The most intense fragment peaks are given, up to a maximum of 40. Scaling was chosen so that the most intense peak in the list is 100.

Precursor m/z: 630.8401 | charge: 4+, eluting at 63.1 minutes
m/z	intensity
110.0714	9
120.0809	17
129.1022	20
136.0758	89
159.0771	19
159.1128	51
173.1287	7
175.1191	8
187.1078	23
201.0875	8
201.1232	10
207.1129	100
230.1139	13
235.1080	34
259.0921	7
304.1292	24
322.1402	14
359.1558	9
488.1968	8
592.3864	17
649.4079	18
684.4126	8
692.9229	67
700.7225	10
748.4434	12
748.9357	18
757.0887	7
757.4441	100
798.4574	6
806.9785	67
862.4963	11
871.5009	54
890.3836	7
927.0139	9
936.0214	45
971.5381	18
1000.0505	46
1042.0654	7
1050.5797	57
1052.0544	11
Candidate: AYSVTGAEEVESNGSLQKLIRIR (0.99)
PTMs: none
Formula: C108H182N32O37
Calculated monoisotopic mass: 2519.3344 Da
Precursor error: -1.2 ppm
Bonds covered: 13 of 22
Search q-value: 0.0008
Residues the ladder does not order: A1-Y2, G14-I22
Interpreted peaks:
136.0758	immonium Y
159.0771	int(TG)
159.1128	int(SV-CO)
173.1287	int(VT-CO)
175.1191	y1
187.1078	int(SV)
201.0875	int(AE)
201.1232	int(VT)
207.1129	a2
230.1139	int(TGA)
235.1080	b2
259.0921	int(EE)
304.1292	b3-H2O
322.1402	b3
359.1558	int(TGAE)
592.3864	y10²⁺
649.4079	y11²⁺
684.4126	y12-NH3²⁺
692.9229	y12²⁺
700.7225	y19³⁺
748.4434	y13-H2O²⁺
748.9357	y13-NH3²⁺
757.4441	y13²⁺
806.9785	y14²⁺
862.4963	y15-H2O²⁺
871.5009	y15²⁺
890.3836	b9-H2O
927.0139	y16-H2O²⁺
936.0214	y16²⁺
971.5381	y17²⁺
1000.0505	y18²⁺
1042.0654	y19-NH3²⁺
1050.5797	y19²⁺

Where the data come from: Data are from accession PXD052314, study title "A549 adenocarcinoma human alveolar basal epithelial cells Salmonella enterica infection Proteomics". Species listed for the study: Escherichia coli and Homo sapiens. Recorded for this sample: strain: A549; material: cells. Digestion: none; peptides measured without protease treatment. MS/MS on Orbitrap Exploris 480, fragmentation by HCD.